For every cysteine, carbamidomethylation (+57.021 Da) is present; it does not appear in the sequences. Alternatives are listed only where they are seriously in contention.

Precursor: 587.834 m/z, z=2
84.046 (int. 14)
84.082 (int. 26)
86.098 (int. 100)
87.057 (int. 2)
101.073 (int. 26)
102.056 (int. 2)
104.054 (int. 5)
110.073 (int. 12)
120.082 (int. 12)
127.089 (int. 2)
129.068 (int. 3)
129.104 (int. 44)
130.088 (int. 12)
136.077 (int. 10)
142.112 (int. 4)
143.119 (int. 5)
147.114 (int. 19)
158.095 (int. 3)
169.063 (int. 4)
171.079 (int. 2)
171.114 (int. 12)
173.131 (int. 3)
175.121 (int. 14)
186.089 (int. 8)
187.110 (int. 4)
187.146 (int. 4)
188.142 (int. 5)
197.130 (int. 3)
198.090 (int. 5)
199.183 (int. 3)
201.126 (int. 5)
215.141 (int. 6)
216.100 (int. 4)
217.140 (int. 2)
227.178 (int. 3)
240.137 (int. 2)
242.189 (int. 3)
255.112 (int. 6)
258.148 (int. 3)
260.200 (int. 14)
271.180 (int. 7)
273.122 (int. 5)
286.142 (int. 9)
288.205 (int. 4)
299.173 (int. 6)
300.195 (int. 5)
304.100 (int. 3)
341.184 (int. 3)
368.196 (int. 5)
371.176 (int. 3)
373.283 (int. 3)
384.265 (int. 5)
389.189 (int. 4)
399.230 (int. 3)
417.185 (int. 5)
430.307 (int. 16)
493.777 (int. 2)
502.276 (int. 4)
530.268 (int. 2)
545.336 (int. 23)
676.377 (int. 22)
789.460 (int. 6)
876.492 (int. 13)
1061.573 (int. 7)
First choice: IGQSIMN(+0.98)GIIK
Conf.: 99%
Modifications: deamidation on N7; Theoretical neutral mass: 1173.6427 Da; Share of listed intensity explained: 78%; Measured neutral mass: 1173.653 Da; Stretches of unproven order: none
Fragment assignments:
immonium Q-NH3	84.05
immonium K-NH3	84.08
immonium L/I	86.10
immonium Q	101.07
immonium M	104.05
y1-H2O+	129.10
y1-NH3+	130.09
a2+	143.12
y1+	147.11
internal GQ-CO	158.10
b2+	171.11
internal SI-CO	173.13
internal GQ	186.09
internal QS-H2O	198.09
internal II-CO	199.18
internal SI	201.13
internal QS	216.10
internal II	227.18
y2-H2O+	242.19
internal GQS-H2O	255.11
y2+	260.20
a3+	271.18
internal GQS	273.12
internal N(+0.98)GI	286.14
b3+	299.17
internal MN(+0.98)G	304.10
b4-H2O+	368.20
y3+	373.28
internal N(+0.98)GII	399.23
internal IMN(+0.98)G	417.19
y4+	430.31
y9-H2O++	493.78
y5+	545.34
y6+	676.38
y7+	789.46
y8+	876.49
y10+	1061.57

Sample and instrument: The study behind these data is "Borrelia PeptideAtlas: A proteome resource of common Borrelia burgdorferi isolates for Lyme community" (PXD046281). Species of origin: Borreliella burgdorferi. Sample conditions: strain: B31; time: stationary phase; method: Q Exactive.